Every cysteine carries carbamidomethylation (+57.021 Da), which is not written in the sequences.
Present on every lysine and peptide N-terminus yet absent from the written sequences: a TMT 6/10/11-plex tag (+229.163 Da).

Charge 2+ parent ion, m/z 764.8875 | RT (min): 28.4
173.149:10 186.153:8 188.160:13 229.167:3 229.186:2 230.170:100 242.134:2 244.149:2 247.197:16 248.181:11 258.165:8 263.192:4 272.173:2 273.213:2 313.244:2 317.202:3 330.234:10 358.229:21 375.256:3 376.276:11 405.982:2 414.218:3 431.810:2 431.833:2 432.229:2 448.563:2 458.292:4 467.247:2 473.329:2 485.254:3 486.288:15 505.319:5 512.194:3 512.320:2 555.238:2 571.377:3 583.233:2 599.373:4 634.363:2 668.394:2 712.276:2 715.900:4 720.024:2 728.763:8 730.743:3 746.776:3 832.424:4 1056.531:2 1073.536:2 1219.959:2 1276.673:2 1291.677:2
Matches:
1. QQLS[Phospho]EEEK, secure
PTMs: phosphorylation on S4
Calculated monoisotopic mass: 1527.7587 Da
Share of listed intensity explained: 57%
Backbone bonds with an ion: 6 of 7
Source protein: RNA polymerase-associated protein LEO1 (LEO1, Q8WVC0)
Protein positions: 202-209
Measured neutral mass: 1527.760 Da
What each peak is: 230.170 -> cleaved tag | 330.234 -> a1 | 358.229 -> b1 | 376.276 -> y1 | 458.292 -> a2 | 486.288 -> b2 | 505.319 -> y2 | 571.377 -> a3 | 599.373 -> b3 | 634.363 -> y3 | 668.394 -> b4-H3PO4 | 715.900 -> prec-H3PO4 2+ | 832.424 -> y5-H3PO4

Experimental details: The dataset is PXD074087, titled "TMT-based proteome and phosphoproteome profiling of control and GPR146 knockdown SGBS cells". organism=Homo sapiens. The study asks how the orphan receptor GPR146 shapes protein abundance and phosphorylation signalling in human SGBS preadipocytes. Control and GPR146 knockdown cells (three replicates each) were multiplexed with TMT6plex and analysed as total proteome input and as TiO2-enriched phosphopeptides, each fractionated by high-pH reversed phase. Recorded for this sample: strain: SGBS; material: preadipocyte cells; extract: TiO2-enriched phosphopeptides; multiplexed conditions: control and GPR146 knockdown, 3 replicates each. Digested with trypsin. Acquisition: HCD on Orbitrap Fusion Lumos.